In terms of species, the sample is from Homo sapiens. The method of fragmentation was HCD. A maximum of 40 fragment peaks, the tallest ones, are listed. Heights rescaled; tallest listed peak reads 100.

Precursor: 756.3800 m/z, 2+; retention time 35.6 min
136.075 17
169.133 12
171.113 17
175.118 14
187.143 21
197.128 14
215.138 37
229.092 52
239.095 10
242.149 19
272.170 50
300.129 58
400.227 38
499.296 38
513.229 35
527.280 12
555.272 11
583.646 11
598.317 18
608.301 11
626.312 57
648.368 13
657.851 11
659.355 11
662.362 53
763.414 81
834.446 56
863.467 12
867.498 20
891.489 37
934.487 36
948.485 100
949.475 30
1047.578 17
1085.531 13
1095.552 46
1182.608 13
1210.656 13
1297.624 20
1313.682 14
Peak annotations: y1 = 175.118, y2 = 272.170, y3 = 400.227, y4 = 499.296, y5 = 662.362, y6 = 763.414, y7 = 834.446, y8 = 948.485, y9 = 1095.552, y11 = 1297.624, b2 = 215.138, b2-H2O = 197.128, a2 = 187.143, imm(Y) = 136.075
Possible sequences:
1) ITDSFNATYVQPR (99%)
Modifications: none; Precursor mass error: +2.5 ppm; Cleavages seen: 10 of 12; From protein: Cleavage and polyadenylation specificity factor subunit 2 (CPSF2, Q9P2I0); Location: 199-211; Measured neutral mass: 1510.745 Da